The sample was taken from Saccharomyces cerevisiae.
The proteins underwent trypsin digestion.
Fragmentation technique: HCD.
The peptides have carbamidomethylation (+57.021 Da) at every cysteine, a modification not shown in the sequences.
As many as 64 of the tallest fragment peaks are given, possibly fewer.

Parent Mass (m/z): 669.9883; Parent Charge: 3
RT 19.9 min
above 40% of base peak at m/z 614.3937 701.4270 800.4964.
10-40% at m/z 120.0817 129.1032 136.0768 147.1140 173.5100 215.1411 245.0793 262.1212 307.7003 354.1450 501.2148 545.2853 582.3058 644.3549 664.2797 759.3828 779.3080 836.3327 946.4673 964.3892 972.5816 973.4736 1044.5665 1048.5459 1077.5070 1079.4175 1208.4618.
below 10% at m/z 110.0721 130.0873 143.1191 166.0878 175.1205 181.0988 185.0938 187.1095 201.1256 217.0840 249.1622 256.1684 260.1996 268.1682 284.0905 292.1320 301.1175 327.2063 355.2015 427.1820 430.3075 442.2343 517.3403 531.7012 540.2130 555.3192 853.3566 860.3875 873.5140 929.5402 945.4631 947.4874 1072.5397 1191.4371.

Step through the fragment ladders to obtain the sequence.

The precursor appears at m/z 669.9883 with charge 3+; its neutral mass is 2006.943 Da.

y ions, from the C-terminus, starting at water plus a proton (19.018):
y1 147.1140: +128.0962 = K
y2 260.1996: +113.0856 = L/I
y4 430.3075: +170.1079 = a mass that would fit A + V, or G + L/I
y5 517.3403: +87.0328 = S
y6 614.3937: +97.0534 = P
y7 701.4270: +87.0333 = S
y8 800.4964: +99.0694 = V
y9 929.5402: +129.0438 = E
y10 1044.5665: +115.0263 = D
From the end of the y ladder to the whole peptide (MH+): 963.38 = an open gap

The b series is read from the N-terminus and starts from a proton (1.007):
b2 217.0840: +216.0767 = a mass that would fit D + T, or E + S
b3 354.1450: +137.0610 = H
b4 501.2148: +147.0698 = F
b5 664.2797: +163.0649 = Y
b6 779.3080: +115.0283 = D
b7 836.3327: +57.0247 = G
b8 964.3892: +128.0565 = Q
b9 1079.4175: +115.0283 = D
b10 1208.4618: +129.0443 = E

So far the sequence reads <gap 216.0767>HFYDGQDEVSPS<gap 170.1079>LK, with masses in place of the unread parts. L is written for L/I.

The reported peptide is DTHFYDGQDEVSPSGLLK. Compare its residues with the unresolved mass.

The gap of 216.0767 is DT, calculated 216.075.
The gap of 170.1079 is GL, calculated 170.106.
Whole peptide: calculated 2006.922 Da, measured 2006.943.

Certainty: confident
Ion assignments:
110.0721 → Imm-H
120.0817 → Imm-F
129.1032 → y1-H2O
130.0873 → y1-NH3
136.0768 → Imm-Y
147.1140 → y1
185.0938 → int SP
187.1095 → int VS
217.0840 → b2
245.0793 → int DE
260.1996 → y2
301.1175 → int DGQ
307.7003 → y6++
354.1450 → b3
355.2015 → int PSGL
430.3075 → y4
501.2148 → b4
517.3403 → y5
531.7012 → b9-NH3++
540.2130 → b9++
614.3937 → y6
664.2797 → b5
701.4270 → y7
779.3080 → b6
800.4964 → y8
836.3327 → b7
929.5402 → y9
964.3892 → b8
1044.5665 → y10
1079.4175 → b9
1191.4371 → b10-NH3
1208.4618 → b10